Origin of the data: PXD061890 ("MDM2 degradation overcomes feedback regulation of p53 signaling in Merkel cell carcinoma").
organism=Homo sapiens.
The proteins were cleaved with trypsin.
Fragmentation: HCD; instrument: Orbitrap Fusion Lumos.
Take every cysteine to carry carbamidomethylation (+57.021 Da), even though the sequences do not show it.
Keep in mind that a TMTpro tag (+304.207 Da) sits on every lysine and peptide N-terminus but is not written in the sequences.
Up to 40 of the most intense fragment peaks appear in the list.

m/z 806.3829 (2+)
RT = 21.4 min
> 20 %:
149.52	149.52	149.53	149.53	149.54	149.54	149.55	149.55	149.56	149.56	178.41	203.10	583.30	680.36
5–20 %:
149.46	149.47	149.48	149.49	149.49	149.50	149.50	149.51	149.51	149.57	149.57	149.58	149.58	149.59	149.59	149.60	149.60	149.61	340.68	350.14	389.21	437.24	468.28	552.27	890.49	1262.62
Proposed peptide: YDPPLEDGAM[Oxidation]PS
How sure: 0.99
PTMs: oxidation on M10
Elemental formula: C64[13C]7H107N13[15N]2O25S
Error: +3.3 ppm
Bonds covered: 6 of 11
Protein match: F-actin-capping protein subunit beta (CAPZB, P47756)
Protein positions: 79-90
Termini: one end was not made by the enzyme
Order not fixed by the main ion series: P4-L5, E6-A9, P11-S12
Assignments: 583.30: b2 | 203.10: y2 | 680.36: b3 | 890.49: b5 | 468.28: b1 | 552.27: PPLED internal | 350.14: y3 | 437.24: PPLE internal | 1262.62: b9